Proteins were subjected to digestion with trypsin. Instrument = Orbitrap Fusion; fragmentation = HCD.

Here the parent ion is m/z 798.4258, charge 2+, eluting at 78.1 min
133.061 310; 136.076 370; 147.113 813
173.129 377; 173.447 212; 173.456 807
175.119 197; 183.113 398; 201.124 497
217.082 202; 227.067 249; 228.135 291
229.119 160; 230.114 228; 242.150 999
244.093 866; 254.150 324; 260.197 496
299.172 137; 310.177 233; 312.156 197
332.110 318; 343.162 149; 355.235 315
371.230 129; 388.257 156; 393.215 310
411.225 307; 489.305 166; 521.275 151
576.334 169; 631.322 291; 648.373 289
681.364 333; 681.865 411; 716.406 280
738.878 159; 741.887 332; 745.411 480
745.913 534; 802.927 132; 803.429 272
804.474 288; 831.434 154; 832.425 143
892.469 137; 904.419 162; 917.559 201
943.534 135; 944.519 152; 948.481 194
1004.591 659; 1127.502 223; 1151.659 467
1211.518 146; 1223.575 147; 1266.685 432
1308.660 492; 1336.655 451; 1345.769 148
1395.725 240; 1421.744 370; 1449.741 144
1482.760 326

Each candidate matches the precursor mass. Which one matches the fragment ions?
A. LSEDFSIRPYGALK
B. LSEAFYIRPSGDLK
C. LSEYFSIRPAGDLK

A. b and y ions matched to peaks: 17 for A, 9 for B and 9 for C.

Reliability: very strong, 99%
Peak labels:
ion	m/z
y1	147.11
y2	260.20
y4	388.26
y6	648.37
y7	804.47
y8	917.56
y9	1004.59
y10	1151.66
y10^2	576.33
y11	1266.69
y12	1395.73
y13	1482.76
y13^2	741.89
b2	201.12
b8	948.48
b12	1336.66
b13	1449.74
y4-NH3	371.23
b2-H2O	183.11
b3-H2O	312.16
a2	173.13
a12	1308.66
a13	1421.74
int GAL	242.15
int SED	332.11
imm. Y	136.08